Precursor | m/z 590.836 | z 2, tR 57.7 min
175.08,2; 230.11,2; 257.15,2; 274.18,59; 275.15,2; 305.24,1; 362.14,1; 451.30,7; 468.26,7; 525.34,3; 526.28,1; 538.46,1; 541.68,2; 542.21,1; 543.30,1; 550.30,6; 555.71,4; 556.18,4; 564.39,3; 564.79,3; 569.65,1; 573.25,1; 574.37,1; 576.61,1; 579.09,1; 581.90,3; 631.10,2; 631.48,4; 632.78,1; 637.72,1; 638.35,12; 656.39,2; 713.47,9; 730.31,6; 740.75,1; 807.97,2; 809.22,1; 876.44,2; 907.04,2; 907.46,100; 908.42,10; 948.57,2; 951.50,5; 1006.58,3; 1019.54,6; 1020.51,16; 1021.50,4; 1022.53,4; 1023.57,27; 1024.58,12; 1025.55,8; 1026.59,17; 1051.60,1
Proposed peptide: (tmtpro)-GYLPGDVR
Confidence: very likely
Modified residues: a TMTpro tag on the N-terminus
Elemental formula: C47[13C]7H86N12[15N]2O15
Calculated mass: 1179.6573 Da
Explained intensity: 51%
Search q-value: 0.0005
Source protein: Urease subunit alpha (ureC, A0A291Q0W6)
Position in protein: 393-400
Taxon: Streptomyces formicae
Neutral mass: 1179.657 Da
Stretches of unproven order: G1-Y2, P4-D6
What each peak is:
175.08	y1
274.18	y2
525.34	b2
581.90	prec-H2O^2
638.35	b3
907.46	b6
908.42	b6 M+1
1006.58	b7

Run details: Sample: Streptomyces formicae. Recorded for this sample: material: whole-cell biomass; medium: SFM agar; time: 5 days growth. Cleavage enzyme: trypsin. Acquisition details: instrument Orbitrap Eclipse, fragmentation CID. Fragment tolerance: 0.5 m/z.